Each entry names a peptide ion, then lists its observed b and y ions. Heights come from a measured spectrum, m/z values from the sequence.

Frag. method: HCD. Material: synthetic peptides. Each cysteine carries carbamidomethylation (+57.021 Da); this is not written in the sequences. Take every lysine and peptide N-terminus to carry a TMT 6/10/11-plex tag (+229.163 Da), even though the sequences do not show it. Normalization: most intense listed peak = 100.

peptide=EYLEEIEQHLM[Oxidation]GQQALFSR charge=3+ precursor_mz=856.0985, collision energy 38
175.119  19 y1;
262.151  14 y2;
359.213  24 b1;
409.219  18 y3;
522.276  28 b2;
593.341  14 y5;
635.360  31 b3;
652.332  9 y11^2;
700.848  27 b9^2;
716.362  1 y12^2;
721.399  14 y6;
757.390  8 b10^2;
764.403  44 b4;
830.908  5 b11^2;
849.458  7 y7;
859.419  1 b12^2;
893.445  100 b5;
906.479  48 y8;
923.448  2 b13^2;
987.477  3 b14^2;
1006.529  35 b6;
1023.010  2 y17^2;
1053.515  12 y9;
1135.572  39 b7;
1166.599  7 y10;
1263.631  31 b8;
1303.658  2 y11

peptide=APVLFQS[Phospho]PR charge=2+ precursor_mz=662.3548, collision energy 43
175.119  73 y1;
272.172  99 y2;
301.207  100 b1;
398.260  20 b2;
497.328  53 b3;
610.413  49 b4;
757.481  14 b5;
885.540  4 b6

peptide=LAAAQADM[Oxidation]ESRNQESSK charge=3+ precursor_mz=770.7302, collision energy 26
343.254  78 b1;
376.276  22 y1;
414.291  44 b2;
463.308  22 y2;
485.328  44 b3;
550.340  44 y3;
556.366  33 b4;
582.812  100 y8^2;
647.333  22 y9^2;
679.382  22 y4;
684.424  33 b5;
720.851  56 y10^2;
755.461  22 b6;
807.441  11 y5;
870.488  100 b7;
913.431  11 y14^2;
921.484  22 y6;
948.950  11 y15^2;
984.468  22 y16^2

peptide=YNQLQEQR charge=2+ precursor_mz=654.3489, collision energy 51
175.119  92 y1;
303.178  64 y2;
393.234  77 b1;
432.220  5 y3;
507.276  100 b2;
560.279  8 y4;
635.335  89 b3;
673.363  6 y5;
748.419  15 b4;
876.478  3 b5;
915.464  5 y7

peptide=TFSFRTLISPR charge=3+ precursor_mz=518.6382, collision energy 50
175.119  100 y1;
272.172  35 y2;
331.218  62 b1;
359.204  32 y3;
434.748  26 b5^2;
472.288  33 y4;
478.286  46 b2;
485.271  12 b6^2;
495.298  2 y8^2;
541.813  5 b7^2;
565.318  56 b3;
585.372  20 y5;
612.348  2 y10^2;
686.420  26 y6;
712.387  13 b4

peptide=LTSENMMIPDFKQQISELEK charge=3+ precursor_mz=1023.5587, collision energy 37
343.254  79 b1;
376.276  87 y1;
444.302  42 b2;
505.318  40 y2;
531.334  22 b3;
618.402  40 y3;
660.377  46 b4;
747.445  19 y4;
774.419  72 b5;
780.972  15 y9^2;
834.477  68 y5;
854.506  95 y10^2;
905.460  82 b6;
912.019  4 y11^2;
933.499  18 b12^2;
947.561  29 y6;
960.546  74 y12^2;
997.528  13 b13^2;
1017.088  11 y13^2;
1036.500  100 b7;
1061.557  16 b14^2;
1075.620  16 y7;
1082.608  6 y14^2;
1118.099  6 b15^2;
1148.128  5 y15^2;
1149.584  57 b8;
1161.615  5 b16^2;
1203.678  17 y8;
1205.150  5 y16^2;
1226.137  6 b17^2;
1269.671  3 y17^2;
1282.679  3 b18^2;
1347.200  3 b19^2;
1361.664  17 b10;
1363.711  7 y19^2;
1920.084  4 y12

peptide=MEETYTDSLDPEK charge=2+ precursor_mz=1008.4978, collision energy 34
361.211  7 b1;
376.276  17 y1;
490.253  9 b2;
602.371  100 y3;
619.296  9 b3;
717.398  5 y4;
720.344  9 b4;
883.407  7 b5;
917.514  8 y6;
984.455  4 b6;
1032.541  2 y7;
1099.482  14 b7;
1133.589  3 y8;
1186.514  4 b8;
1296.652  3 y9;
1397.700  4 y10;
1414.625  39 b10;
1526.742  2 y11

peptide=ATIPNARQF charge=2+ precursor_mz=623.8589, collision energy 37
166.086  5 y1;
294.145  5 y2;
301.207  22 b1;
366.693  1 y6^2;
402.255  52 b2;
450.246  2 y3;
477.290  42 b7^2;
515.339  100 b3;
521.283  5 y4;
541.319  8 b8^2;
612.392  2 b4;
635.326  3 y5;
726.435  28 b5;
732.379  63 y6;
797.472  17 b6;
845.463  15 y7;
946.510  34 y8

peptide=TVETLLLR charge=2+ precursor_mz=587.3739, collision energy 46
175.119  100 y1;
288.203  12 y2;
331.218  32 b1;
401.287  7 y3;
430.286  24 b2;
514.371  7 y4;
559.329  64 b3;
615.419  21 y5;
660.377  99 b4;
744.461  8 y6;
773.461  38 b5;
843.530  11 y7;
886.545  8 b6

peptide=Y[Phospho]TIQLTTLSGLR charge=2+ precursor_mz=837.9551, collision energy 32
175.119  100 y1;
288.203  12 y2;
345.224  26 y3;
432.257  40 y4;
473.200  67 b1;
545.341  22 y5;
574.248  37 b2;
646.388  31 y6;
687.332  41 b3;
747.436  47 y7;
815.390  75 b4;
860.520  42 y8;
928.474  41 b5;
988.579  35 y9;
1029.522  8 b6;
1101.663  19 y10;
1130.570  3 b7;
1202.710  33 y11;
1243.654  6 b8;
1330.686  2 b9;
1500.791  16 b11

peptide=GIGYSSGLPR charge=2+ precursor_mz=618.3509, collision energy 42
175.119  42 y1;
272.172  52 y2;
287.192  61 b1;
385.256  7 y3;
400.276  32 b2;
442.277  12 y4;
457.297  48 b3;
529.309  10 y5;
616.341  14 y6;
620.361  33 b4;
707.393  22 b5;
779.405  10 y7;
794.425  26 b6;
836.426  32 y8;
851.446  100 b7;
949.510  10 y9;
964.530  22 b8